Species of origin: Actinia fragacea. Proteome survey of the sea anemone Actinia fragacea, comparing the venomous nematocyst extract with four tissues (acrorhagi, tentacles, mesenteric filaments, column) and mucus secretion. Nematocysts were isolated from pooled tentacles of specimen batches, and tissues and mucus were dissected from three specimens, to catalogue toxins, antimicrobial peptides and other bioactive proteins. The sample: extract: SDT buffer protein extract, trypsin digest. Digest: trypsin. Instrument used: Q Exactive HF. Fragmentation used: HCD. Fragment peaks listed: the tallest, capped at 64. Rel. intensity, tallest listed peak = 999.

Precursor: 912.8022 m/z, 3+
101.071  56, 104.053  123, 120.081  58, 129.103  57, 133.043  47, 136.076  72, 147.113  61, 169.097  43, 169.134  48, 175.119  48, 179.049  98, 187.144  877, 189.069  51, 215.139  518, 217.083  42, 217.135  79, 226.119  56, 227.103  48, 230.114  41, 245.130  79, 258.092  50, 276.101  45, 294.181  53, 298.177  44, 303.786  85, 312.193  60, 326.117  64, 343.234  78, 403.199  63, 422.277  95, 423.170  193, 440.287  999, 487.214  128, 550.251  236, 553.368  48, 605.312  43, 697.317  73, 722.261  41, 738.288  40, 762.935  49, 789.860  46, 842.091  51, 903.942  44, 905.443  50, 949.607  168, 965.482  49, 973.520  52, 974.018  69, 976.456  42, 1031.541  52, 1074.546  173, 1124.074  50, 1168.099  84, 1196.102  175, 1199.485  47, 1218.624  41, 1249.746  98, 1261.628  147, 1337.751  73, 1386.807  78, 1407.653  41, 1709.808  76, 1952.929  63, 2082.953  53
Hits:
1. TLMGSVSDYC(+57.02)VHHSNVPVTVIPPVK (99%)
Modified residues: carbamidomethylation on C10
Calculated monoisotopic mass: 2735.3775 Da
Error: +2.7 ppm
Intensity explained: 68%
Stretches of unproven order: T1-L2, S7-D8, Y9-H12, S14-V16, P17-V20, P23-V24
Fragment matches: y4 at 440.29; a2 at 187.14; b2 at 215.14; int YC(+57.02)V at 423.17; y22++ at 1196.10; y19++ at 1074.55; y9 at 949.61; y23++ at 1261.63; imm. M at 104.05; y12 at 1249.75; y4-H2O at 422.28; int LM at 245.13; int LM-CO at 217.14; y13 at 1386.81; y3 at 343.23; imm. Y at 136.08; y17++ iso1 at 974.02; b4 at 403.20; y1 at 147.11; y1-H2O at 129.10; int PPV at 294.18; y17++ at 973.52; int MG at 189.07; y20++ at 1124.07; int MGS-H2O at 258.09; y5 at 553.37; imm. C(cam) at 133.04; int MGS at 276.10; int PVT at 298.18